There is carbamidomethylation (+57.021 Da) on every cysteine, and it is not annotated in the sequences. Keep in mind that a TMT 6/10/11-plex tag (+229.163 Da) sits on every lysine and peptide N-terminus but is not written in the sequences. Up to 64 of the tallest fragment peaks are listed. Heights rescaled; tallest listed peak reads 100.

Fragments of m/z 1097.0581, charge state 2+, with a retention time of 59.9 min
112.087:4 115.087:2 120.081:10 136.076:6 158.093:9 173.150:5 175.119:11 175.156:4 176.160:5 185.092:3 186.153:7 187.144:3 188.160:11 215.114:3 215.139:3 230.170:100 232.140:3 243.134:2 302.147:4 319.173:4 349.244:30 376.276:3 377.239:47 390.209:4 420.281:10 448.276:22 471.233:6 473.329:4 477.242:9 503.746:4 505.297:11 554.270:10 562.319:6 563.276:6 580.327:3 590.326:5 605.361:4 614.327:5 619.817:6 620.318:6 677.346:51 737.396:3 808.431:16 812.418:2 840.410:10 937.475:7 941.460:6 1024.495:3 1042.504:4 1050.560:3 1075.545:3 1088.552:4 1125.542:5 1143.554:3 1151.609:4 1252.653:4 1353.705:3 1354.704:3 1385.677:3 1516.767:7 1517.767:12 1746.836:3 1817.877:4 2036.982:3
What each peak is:
m/z 175.119: y1
m/z 232.140: y2
m/z 319.173: y3
m/z 390.209: y4
m/z 477.242: y5
m/z 590.326: y6
m/z 737.396: y7
m/z 808.431: y8
m/z 937.475: y9
m/z 1050.560: y10
m/z 1151.609: y11
m/z 1252.653: y12
m/z 1353.705: y13
m/z 1516.767: y14
m/z 377.239: b1
m/z 448.276: b2
m/z 505.297: b3
m/z 562.319: b4
m/z 677.346: b5
m/z 840.410: b6
m/z 941.460: b7
m/z 1042.504: b8
m/z 1143.554: b9
m/z 1385.677: b11
m/z 158.093: y1-17
m/z 215.114: y2-17
m/z 302.147: y3-17
m/z 1024.495: b8-18
m/z 1125.542: b9-18
m/z 349.244: a1
m/z 420.281: a2
m/z 812.418: a6
m/z 1088.552: prec-17^2
m/z 187.144: int(TI-28)
m/z 215.139: int(TI)
m/z 243.134: int(IE)
m/z 112.087: Imm-R-17
m/z 120.081: Imm-F
m/z 136.076: Imm-Y
m/z 230.170: tag ion
m/z 1354.704: y13 M+1
m/z 1517.767: y14 M+1
Leading candidate: FAGGDYTTTIEAFISASGR
Confidence: 99%
PTMs: only the fixed ones
Matched intensity: 81%
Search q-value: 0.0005
Measured neutral mass: 2192.102 Da

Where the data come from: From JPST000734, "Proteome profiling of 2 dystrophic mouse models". The biological material was derived from Mus musculus. Sample details: strain: C57BL/6 background; material: tibialis anterior muscle; health: mixed: healthy and Duchenne muscular dystrophy models; time: 16 weeks of age; multiplexed genotypes: wild type, mdx, mdx52 (3 mice each); fraction: IEF fraction 34. Digestion protease: trypsin. Instrument and fragmentation method: Q Exactive, HCD.